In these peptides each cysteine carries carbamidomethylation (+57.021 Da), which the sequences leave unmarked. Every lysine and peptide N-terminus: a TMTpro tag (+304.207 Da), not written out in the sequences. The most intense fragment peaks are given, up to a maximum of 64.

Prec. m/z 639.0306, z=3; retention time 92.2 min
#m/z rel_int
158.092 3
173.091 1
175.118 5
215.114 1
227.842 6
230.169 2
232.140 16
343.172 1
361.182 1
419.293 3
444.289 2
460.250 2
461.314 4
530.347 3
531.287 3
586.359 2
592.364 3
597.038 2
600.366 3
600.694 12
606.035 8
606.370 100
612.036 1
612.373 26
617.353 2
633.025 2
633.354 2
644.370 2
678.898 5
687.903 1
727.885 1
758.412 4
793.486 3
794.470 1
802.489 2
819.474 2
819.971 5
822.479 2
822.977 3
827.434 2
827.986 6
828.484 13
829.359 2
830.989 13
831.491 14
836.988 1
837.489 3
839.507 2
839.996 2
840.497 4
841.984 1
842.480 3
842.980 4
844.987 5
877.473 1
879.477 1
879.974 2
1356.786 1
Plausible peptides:
1) RPKS(ph)NIAVEGR (99%)
Chemical formula: C67[13C]14H142N21[15N]4O25P
Matched intensity: 51%
Cleavages seen: 8 of 10
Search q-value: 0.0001
Protein: DENN domain-containing protein 1A (DENND1A, Q8TEH3)
Residues: 507-517
Explained peaks: 158.092 -> y1-NH3; 175.118 -> y1; 215.114 -> y2-NH3; 232.140 -> y2; 343.172 -> y3-H2O; 361.182 -> y3; 460.250 -> y4; 461.314 -> b1; 530.347 -> b4-H3PO4++; 531.287 -> y5; 606.370 -> p-H3PO4+++; 633.025 -> p-H2O+++; 633.354 -> p-NH3+++; 644.370 -> y6; 678.898 -> y10-H3PO4++; 727.885 -> y10++; 758.412 -> y7; 793.486 -> b9-H3PO4++; 827.434 -> y8-H3PO4; 842.480 -> b9++; 842.980 -> b9++ 13C; 1356.786 -> y10-H3PO4

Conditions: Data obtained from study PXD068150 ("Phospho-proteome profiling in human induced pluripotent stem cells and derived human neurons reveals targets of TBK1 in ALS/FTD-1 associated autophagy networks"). Sample organism: Homo sapiens. Recorded for this sample: method: TMTpro 18-plex, Orbitrap HCD MS2. Digestion protease: trypsin. Ions fragmented via HCD.